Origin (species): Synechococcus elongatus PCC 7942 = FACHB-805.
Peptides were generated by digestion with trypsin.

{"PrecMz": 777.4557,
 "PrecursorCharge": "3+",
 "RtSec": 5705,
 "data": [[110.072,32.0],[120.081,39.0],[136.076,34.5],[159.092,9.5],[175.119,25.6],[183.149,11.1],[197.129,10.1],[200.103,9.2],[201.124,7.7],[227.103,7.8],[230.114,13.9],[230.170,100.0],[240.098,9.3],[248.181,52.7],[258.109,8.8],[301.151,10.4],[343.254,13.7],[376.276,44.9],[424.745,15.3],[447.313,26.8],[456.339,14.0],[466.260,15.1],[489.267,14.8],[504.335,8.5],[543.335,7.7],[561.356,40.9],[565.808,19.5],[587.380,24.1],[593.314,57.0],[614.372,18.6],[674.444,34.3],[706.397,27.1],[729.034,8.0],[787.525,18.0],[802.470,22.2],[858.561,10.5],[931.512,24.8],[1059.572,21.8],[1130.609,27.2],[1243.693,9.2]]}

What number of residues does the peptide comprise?
Its length is 17 residues.

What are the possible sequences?
(tmt)-LLMSQEQAITQAILNAK(tmt)
Conf.: very strong

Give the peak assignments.
m/z 376.276: y1
m/z 447.313: y2
m/z 561.356: y3
m/z 674.444: y4
m/z 787.525: y5
m/z 858.561: y6
m/z 343.254: b1
m/z 456.339: b2
m/z 587.380: b3
m/z 802.470: b5
m/z 931.512: b6
m/z 1059.572: b7
m/z 1130.609: b8
m/z 1243.693: b9
m/z 301.151: TQA internal
m/z 230.170: tag ion

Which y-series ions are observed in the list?
y1, y2, y3, y4, y5 and y6.

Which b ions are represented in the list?
b1, b2, b3, b5, b6, b7, b8 and b9.

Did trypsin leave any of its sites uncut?
There are none.

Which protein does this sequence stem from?
HNH nuclease domain-containing protein (Synpcc7942_2307, Q31KT2), residues 212 to 228.